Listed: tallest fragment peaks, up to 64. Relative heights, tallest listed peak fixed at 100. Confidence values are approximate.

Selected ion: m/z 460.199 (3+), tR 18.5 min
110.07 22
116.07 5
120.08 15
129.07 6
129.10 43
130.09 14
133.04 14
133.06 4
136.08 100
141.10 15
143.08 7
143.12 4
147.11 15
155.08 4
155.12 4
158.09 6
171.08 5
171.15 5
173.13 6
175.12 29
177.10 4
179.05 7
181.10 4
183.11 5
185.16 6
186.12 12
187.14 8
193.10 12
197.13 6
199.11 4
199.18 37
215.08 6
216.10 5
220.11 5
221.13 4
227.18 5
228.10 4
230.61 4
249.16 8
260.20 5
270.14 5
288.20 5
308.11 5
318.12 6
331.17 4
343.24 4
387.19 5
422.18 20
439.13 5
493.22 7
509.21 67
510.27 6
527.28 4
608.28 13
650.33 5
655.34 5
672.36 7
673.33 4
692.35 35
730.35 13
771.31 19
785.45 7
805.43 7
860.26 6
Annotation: 175.12 is y1, 422.18 is y3, 509.21 is y4, 608.28 is y5, 186.12 is b1, 493.22 is b3, 771.31 is b5, 158.09 is y1-NH3, 318.12 is y2-NH3, 308.11 is internal-FC[Carbamidomethyl], 439.13 is internal-C[Carbamidomethyl]YD, 120.08 is F immonium, 133.04 is C(cam) immonium, 136.08 is Y immonium
Hits:
- [Carbamidomethyl]-KFC[Carbamidomethyl]YDVSSC[Carbamidomethyl]R	55%
- K[Carbamidomethyl]FC[Carbamidomethyl]YDVSSC[Carbamidomethyl]R	10%
- KFC[Carbamidomethyl]YD[Carbamidomethyl]VSSC[Carbamidomethyl]R	5%
- something else	30%
Precursor neutral mass: 1377.575 Da

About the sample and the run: The sample was taken from Homo sapiens. The sample: material: sputum. Proteins were cut into peptides with trypsin. Run on Q Exactive HF.